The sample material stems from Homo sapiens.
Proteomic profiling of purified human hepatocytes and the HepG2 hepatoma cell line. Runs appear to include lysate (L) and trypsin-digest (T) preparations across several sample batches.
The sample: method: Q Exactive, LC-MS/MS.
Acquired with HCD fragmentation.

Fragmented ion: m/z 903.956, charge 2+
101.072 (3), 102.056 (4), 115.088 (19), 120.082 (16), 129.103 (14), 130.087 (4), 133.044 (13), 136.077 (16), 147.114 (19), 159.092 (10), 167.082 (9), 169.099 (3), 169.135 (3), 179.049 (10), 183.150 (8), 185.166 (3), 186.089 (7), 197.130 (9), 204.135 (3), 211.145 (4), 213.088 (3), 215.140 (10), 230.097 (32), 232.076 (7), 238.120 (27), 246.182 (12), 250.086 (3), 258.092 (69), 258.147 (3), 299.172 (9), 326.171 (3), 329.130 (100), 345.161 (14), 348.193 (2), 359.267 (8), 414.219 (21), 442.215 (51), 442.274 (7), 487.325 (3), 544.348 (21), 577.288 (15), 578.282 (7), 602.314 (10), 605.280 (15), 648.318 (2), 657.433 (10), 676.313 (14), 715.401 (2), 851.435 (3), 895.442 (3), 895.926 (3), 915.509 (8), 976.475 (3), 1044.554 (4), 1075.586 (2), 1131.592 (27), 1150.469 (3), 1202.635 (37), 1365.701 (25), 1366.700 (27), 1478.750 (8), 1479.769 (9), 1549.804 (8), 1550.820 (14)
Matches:
  PC[Carbamidomethyl]ALYASEEEIGQLVK	99%
Modified residues: carbamidomethylation on C2
Elemental formula: C79H127N19O27S
Matched intensity: 75%
Protein match: Uroporphyrinogen decarboxylase (UROD, P06132)
Taxon: Homo sapiens
Precursor neutral mass: 1805.897 Da
Residues the ladder does not order: P1-C2
Ion assignments: y1 147.114, y2 246.182, y3 359.267, y4 487.325, y5 544.348, y6 657.433, y8 915.509, y9 1044.554, y10 1131.592, y11 1202.635, y12 1365.701, y14 1549.804, b2 258.092, b3 329.130, b4 442.215, b5 605.280, b6 676.313, b10 1150.469, y1-H2O 129.103, y1-NH3 130.087, a2 230.097, a4 414.219, a6 648.318, precursor-NH3++ 895.442, internal-GQ 186.089, internal-C[Carbamidomethyl]A 232.076, internal-IGQ 299.172, internal-C[Carbamidomethyl]AL 345.161, internal-ALY 348.193, imm(Q) 101.072, imm(E) 102.056, imm(C(cam)) 133.044, imm(Y) 136.077, y12 M+1 1366.700, y14 M+1 1550.820